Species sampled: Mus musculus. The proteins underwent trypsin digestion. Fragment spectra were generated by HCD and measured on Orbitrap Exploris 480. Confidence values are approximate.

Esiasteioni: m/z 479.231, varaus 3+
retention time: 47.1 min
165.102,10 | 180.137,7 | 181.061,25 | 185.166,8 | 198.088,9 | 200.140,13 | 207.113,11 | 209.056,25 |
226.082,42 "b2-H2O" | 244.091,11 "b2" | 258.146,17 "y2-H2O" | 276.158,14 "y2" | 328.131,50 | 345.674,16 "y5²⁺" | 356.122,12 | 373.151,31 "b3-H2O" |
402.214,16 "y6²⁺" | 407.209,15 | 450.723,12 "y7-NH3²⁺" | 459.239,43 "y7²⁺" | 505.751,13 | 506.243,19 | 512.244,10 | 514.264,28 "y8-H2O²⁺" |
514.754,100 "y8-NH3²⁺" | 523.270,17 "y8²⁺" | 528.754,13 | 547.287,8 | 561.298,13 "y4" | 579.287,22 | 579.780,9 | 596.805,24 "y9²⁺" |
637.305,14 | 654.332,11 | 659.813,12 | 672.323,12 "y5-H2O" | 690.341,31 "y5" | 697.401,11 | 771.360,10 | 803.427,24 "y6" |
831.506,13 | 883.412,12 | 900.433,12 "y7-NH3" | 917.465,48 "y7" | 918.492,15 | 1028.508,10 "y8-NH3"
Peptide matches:
  ENFQNLEREEK | 99%
Modifications: none
Explained intensity: 58%
Backbone bonds with an ion: 7 of 10
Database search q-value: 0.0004
Organism: Mus musculus
Precursor neutral mass: 1434.671 Da
Cleavage: one end was not made by the enzyme